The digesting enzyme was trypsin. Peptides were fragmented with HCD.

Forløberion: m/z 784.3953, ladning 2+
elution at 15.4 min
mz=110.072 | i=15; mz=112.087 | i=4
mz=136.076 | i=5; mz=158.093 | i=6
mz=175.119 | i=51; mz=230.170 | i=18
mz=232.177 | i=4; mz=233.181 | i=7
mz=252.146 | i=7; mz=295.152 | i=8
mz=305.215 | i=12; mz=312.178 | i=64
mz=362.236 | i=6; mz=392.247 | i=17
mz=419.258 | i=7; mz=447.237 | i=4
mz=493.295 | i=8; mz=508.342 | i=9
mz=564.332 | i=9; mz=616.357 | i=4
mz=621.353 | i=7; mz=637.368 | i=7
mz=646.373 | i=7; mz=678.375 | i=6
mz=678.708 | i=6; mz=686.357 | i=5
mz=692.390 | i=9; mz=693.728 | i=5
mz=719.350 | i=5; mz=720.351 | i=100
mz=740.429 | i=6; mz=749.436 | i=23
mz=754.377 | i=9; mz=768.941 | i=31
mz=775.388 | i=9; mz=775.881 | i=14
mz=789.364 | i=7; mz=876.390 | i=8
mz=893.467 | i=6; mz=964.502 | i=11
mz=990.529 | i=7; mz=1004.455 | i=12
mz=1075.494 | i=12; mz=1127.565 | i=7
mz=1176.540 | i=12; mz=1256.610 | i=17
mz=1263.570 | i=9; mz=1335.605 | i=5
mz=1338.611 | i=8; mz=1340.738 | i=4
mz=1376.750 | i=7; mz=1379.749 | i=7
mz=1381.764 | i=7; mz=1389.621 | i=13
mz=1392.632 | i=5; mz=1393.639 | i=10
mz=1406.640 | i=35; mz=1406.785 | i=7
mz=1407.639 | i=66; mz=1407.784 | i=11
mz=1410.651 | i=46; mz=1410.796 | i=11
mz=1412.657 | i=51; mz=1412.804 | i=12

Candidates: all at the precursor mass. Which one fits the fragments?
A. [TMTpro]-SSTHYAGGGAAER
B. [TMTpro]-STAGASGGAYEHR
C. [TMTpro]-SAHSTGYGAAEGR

Answer: B
A count of matched b and y ions gives 4 for A, 16 for B and 4 for C.

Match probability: 0.99
Peak labels:
  175.12 y1
  312.18 y2
  789.36 y7
  876.39 y8
  1004.46 y10
  1075.49 y11
  1176.54 y12
  392.25 b1
  493.30 b2
  564.33 b3
  621.35 b4
  692.39 b5
  893.47 b8
  964.50 b9
  1127.57 b10
  1256.61 b11
  158.09 y1-NH3
  295.15 y2-NH3
  775.39 precursor-H2O 2+
  775.88 precursor-NH3 2+
  110.07 immonium H
  112.09 immonium R-NH3
  136.08 immonium Y
  305.22 whole tag